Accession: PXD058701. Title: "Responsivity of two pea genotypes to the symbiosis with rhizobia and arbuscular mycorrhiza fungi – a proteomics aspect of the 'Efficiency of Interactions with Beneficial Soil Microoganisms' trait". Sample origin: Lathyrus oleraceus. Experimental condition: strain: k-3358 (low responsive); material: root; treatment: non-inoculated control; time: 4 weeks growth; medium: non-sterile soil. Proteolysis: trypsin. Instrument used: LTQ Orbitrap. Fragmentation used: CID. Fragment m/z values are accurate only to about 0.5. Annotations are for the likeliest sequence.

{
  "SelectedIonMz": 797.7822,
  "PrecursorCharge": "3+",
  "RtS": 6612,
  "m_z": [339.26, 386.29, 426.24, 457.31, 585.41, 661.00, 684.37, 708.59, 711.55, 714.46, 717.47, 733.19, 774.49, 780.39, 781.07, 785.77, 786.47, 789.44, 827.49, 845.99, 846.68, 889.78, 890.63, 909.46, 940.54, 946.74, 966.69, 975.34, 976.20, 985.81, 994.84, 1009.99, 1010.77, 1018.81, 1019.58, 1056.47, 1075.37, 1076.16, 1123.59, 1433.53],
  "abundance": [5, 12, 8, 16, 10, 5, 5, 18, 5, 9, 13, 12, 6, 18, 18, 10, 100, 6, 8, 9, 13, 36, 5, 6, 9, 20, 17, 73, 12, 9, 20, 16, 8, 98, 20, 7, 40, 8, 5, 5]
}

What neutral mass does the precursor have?
The m/z less the proton mass (1.00728), all multiplied by 3, is 2390.325 Da.

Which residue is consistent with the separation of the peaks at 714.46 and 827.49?
The gap is 113.03, which matches leucine or isoleucine (L/I), residue mass 113.08.

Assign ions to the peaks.
786.47 a_8
1018.81 y_19^2
975.34 y_18^2
1075.37 y_20^2
889.78 y_16^2
946.74 y_17^2
994.84 b_18-18^2
457.31 y_5
717.47 b_13-18^2 or y_20^3
386.29 y_4
733.19 y_13^2
585.41 y_6
845.99 y_15^2
714.46 y_7
940.54 y_9
426.24 b_4-17
827.49 y_8
1056.47 b_10-18
909.46 b_9-18
789.44 y_14^2
684.37 b_7-17
339.26 b_3-17
661.00 b_12-18^2

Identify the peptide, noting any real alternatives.
QNLSGNSILFYTIILEKAPAAK
Est. probability: 0.99

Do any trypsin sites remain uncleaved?
1 missed, following K17.

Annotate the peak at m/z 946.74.
Peak m/z 946.74 -> y_17^2: the last 17 residues (NSILFYTIILEKAPAAK), charge 2+.

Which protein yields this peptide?
Leghemoglobin Lb5-10 (O48668, Pisum sativum), residues 20 to 41 (not unique: other genes encoding it, 1).

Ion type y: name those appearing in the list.
y4, y5, y6, y7, y8, y9, y13, y14, y15, y16, y17, y18, y19 and y20.